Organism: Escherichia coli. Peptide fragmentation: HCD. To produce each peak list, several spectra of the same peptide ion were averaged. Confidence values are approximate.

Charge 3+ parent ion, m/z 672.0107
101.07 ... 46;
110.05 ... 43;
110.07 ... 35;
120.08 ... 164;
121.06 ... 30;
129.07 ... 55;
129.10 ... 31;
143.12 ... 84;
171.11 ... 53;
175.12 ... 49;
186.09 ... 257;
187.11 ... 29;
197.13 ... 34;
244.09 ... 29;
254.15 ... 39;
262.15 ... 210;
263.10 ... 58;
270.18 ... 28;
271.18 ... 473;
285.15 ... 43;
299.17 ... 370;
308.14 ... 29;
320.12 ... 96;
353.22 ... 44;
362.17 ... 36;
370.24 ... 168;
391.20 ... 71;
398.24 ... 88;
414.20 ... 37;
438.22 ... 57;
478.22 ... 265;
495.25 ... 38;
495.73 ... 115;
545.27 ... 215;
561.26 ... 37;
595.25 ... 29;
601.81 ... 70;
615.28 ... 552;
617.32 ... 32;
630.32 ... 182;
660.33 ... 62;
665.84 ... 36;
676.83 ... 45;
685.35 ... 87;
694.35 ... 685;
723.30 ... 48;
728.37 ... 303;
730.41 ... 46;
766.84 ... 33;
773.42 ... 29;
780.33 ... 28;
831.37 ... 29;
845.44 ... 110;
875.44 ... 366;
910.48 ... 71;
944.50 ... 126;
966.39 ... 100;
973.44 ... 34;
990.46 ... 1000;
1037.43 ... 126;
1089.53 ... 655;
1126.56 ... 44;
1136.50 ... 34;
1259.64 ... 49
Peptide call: GALC[+57.0215]PKGAGLVDFIHSESR (99%)
Modifications: carbamidomethylation on C4 | Matched intensity: 73% | Bonds covered: 14 of 18 | From protein: Formate dehydrogenase-O major subunit (fdoG, P32176) | Stretches of unproven order: G1-A2, L3-K6
Marked peaks:
a2	101.07
immonium H	110.07
immonium F	120.08
b2	129.07
int GL-CO	143.12
int GL	171.11
y1	175.12
int GAG	186.09
y2	262.15
int DF	263.10
int GLV	270.18
int GAGL	299.17
y5 2+	308.14
int VDF	362.17
y3	391.20
y7 2+	438.22
y4	478.22
y8 2+	495.73
y9 2+	545.27
y10 2+	601.81
y5	615.28
y11 2+	630.32
y12 2+	665.84
y13-H2O 2+	685.35
y13 2+	694.35
y6	728.37
y7	875.44
y8-NH3	973.44
y8	990.46
y9	1089.53
y11	1259.64